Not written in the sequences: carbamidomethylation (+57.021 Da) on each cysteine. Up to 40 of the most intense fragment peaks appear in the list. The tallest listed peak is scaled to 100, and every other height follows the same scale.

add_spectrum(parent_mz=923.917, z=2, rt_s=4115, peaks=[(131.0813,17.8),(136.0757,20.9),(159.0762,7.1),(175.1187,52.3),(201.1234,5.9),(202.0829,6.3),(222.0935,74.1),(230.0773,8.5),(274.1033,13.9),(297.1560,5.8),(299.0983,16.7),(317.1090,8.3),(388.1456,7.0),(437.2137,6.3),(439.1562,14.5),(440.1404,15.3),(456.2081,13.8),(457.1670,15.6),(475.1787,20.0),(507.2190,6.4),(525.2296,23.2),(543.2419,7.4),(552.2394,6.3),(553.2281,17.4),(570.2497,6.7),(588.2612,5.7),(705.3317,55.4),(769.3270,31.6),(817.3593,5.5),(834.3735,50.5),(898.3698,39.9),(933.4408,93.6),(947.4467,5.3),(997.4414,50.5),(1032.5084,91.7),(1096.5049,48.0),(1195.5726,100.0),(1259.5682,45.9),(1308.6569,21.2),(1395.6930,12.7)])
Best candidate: SADNSLYVVEGM[+15.9949]QFDR (prob. 99%)
Modifications: oxidation on M12 | Calculated monoisotopic mass: 1845.8203 Da | Share of listed intensity explained: 80% | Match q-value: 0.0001 | Organism: Cajanus cajan | Precursor neutral mass: 1845.819 Da | Stretches of unproven order: S1-A2, G11-Q13, F14-D15
Annotation: a2 (131.0813); imm. Y (136.0757); b2 (159.0762); y1 (175.1187); b3 (274.1033); int(DNS-H2O) (299.0983); int(DNS) (317.1090); b4 (388.1456); y3 (437.2137); b5-H2O (457.1670); b5 (475.1787); b6-H2O (570.2497); b6 (588.2612); y6-CH4SO (705.3317); y6 (769.3270); y7-CH4SO (834.3735); y7 (898.3698); y8-CH4SO (933.4408); y8 (997.4414); y9-CH4SO (1032.5084); y9 (1096.5049); y10-CH4SO (1195.5726); y10 (1259.5682); y11-CH4SO (1308.6569); y12-CH4SO (1395.6930)

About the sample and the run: Origin (species): Cajanus cajan. Conditions of this sample: material: leaf. Digestion protease: trypsin. Acquisition was done on Q Exactive HF.